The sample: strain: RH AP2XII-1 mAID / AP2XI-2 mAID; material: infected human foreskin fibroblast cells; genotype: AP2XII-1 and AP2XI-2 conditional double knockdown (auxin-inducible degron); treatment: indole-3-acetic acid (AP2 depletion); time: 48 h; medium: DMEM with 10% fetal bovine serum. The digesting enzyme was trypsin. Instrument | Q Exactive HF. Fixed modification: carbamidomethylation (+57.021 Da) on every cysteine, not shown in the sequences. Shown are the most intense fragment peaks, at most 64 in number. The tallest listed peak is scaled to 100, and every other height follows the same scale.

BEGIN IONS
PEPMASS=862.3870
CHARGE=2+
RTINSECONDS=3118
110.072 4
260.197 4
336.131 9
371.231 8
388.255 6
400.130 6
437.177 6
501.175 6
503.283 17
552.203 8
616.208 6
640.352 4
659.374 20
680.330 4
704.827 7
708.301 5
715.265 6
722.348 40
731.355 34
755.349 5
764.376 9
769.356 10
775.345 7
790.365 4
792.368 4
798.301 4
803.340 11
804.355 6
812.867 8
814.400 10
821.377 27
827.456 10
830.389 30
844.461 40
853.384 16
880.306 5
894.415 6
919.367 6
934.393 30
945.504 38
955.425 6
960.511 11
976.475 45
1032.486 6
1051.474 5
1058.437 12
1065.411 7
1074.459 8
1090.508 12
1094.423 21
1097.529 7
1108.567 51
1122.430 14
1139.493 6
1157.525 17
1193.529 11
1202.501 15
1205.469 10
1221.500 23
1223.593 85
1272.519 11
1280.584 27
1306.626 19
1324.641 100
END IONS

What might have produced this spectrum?
DM(+15.99)HTDYTGQGVDQLK - very high

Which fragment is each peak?
y12: 1324.641
y11: 1223.593
y10: 1108.567
y13-H2O(2+): 722.348
y8: 844.461
y9: 945.504
y13(2+): 731.355
precursor-CH4SO(2+): 830.389
b11: 1221.500
a10: 1094.423
y6: 659.374
y12-H2O: 1306.626
y4: 503.283
precursor-H2O(2+): 853.384
b10: 1122.430
b12-CH4SO: 1272.519
b3-CH4SO: 336.131
y3-NH3: 371.231
b5-CH4SO: 552.203
b6-CH4SO: 715.265
b4: 501.175
y3: 388.255
b5: 616.208
b4-CH4SO: 437.177
b3: 400.130
y2: 260.197
immonium H: 110.072

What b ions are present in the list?
b3, b4, b5, b10 and b11.

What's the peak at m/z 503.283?
m/z 503.283 is due to y4, that is, the last 4 residues (DQLK), charge 1+.